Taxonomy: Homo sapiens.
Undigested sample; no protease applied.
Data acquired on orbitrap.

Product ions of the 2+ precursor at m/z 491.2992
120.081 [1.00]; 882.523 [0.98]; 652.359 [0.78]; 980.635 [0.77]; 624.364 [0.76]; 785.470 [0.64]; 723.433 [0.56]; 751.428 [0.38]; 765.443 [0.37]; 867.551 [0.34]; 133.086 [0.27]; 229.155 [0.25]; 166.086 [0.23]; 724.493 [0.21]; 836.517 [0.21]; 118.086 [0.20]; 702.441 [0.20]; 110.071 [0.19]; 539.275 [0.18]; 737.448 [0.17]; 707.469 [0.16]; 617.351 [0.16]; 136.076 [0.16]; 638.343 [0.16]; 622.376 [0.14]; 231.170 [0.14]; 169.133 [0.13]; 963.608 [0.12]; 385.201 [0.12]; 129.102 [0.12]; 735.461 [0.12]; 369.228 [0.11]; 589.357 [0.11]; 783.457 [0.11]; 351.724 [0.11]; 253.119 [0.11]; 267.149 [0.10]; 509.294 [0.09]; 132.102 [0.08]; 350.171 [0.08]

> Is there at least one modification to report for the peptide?
Modifications to report: none.

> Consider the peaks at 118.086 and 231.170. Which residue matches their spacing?
The spacing of 113.084 matches leucine or isoleucine (L/I), whose residue mass is 113.084.

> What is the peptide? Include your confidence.
VPMRPGILV
Confidence: 99%

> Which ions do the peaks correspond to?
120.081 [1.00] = ?; 882.523 [0.98] = y8; 652.359 [0.78] = int PMRPGI; 980.635 [0.77] = ?; 624.364 [0.76] = ?; 785.470 [0.64] = y7; 723.433 [0.56] = a7; 751.428 [0.38] = b7; 765.443 [0.37] = ?; 867.551 [0.34] = ?; 133.086 [0.27] = ?; 229.155 [0.25] = ?; 166.086 [0.23] = ?; 724.493 [0.21] = ?; 836.517 [0.21] = ?; 118.086 [0.20] = y1; 702.441 [0.20] = ?; 110.071 [0.19] = ?; 539.275 [0.18] = int PMRPG; 737.448 [0.17] = ?; 707.469 [0.16] = ?; 617.351 [0.16] = ?; 136.076 [0.16] = ?; 638.343 [0.16] = b6; 622.376 [0.14] = ?; 231.170 [0.14] = y2; 169.133 [0.13] = a2; 963.608 [0.12] = ?; 385.201 [0.12] = int PMR; 129.102 [0.12] = ?; 735.461 [0.12] = ?; 369.228 [0.11] = ?; 589.357 [0.11] = ?; 783.457 [0.11] = ?; 351.724 [0.11] = ?; 253.119 [0.11] = ?; 267.149 [0.10] = ?; 509.294 [0.09] = ?; 132.102 [0.08] = ?; 350.171 [0.08] = ?

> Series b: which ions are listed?
b6 and b7.